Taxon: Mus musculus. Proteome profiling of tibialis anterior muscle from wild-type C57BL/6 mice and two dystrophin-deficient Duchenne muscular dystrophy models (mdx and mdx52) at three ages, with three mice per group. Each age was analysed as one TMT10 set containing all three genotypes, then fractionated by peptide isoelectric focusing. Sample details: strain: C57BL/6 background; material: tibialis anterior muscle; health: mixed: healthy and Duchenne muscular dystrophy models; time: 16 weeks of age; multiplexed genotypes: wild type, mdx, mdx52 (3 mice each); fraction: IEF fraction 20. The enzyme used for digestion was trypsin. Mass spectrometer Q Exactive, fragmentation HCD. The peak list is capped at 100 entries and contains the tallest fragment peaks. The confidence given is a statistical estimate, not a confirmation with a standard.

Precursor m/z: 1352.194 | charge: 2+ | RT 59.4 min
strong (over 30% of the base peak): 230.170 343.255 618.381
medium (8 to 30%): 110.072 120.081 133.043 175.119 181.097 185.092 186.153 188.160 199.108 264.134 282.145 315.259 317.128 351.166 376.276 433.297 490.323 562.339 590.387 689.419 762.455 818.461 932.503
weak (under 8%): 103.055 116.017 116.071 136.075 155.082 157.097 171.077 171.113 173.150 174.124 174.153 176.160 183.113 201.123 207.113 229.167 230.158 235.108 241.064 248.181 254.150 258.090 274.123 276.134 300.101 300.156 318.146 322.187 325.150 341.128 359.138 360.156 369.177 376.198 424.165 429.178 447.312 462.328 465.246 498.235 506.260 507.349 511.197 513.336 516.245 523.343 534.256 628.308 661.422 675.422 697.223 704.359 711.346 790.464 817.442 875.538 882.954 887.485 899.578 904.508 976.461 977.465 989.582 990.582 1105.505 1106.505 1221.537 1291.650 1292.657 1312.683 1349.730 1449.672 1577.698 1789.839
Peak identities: 376.276 = y_1+ +K(+229.16); 433.297 = y_2+ +G; 562.339 = y_3+ +E; 675.422 = y_4+ +L; 762.455 = y_5+ +S; 875.538 = y_6+ +I; 989.582 = y_7+ +N; 343.255 = b_1+ +(+229.16)-I; 490.323 = b_2+ +F; 618.381 = b_3+ +Q; 689.419 = b_4+ +A; 818.461 = b_5+ +E; 932.503 = b_6+ +N; 1291.650 = b_9+ +PFD; 315.259 = a_1+; 462.328 = a_2+; 590.387 = a_3+; 661.422 = a_4+; 790.464 = a_5+; 904.508 = a_6+; 282.145 = int LEG-H2O; 300.156 = int LEG; 360.156 = int PFD; 120.081 = immonium F; 230.170 = whole tag; 990.582 = y_7+ iso1; 1292.657 = b_9+ iso1
Sequence: (+229.16)-IFQAENPFDFM(+15.99)ENISLEGK(+229.16)
Match confidence: very high
Alternative assignments: nothing close
PTMs: a TMT 6/10/11-plex tag on the N-terminus, oxidation on M11 and a TMT 6/10/11-plex tag on K19; Molecular formula: C117[13C]8H189N25[15N]2O37S; Calculated monoisotopic mass: 2702.3667 Da; Matched intensity: 57%; Backbone bonds with an ion: 14 of 18; Species: Mus musculus; Residues whose order the peaks leave open: P7-D9, F10-E12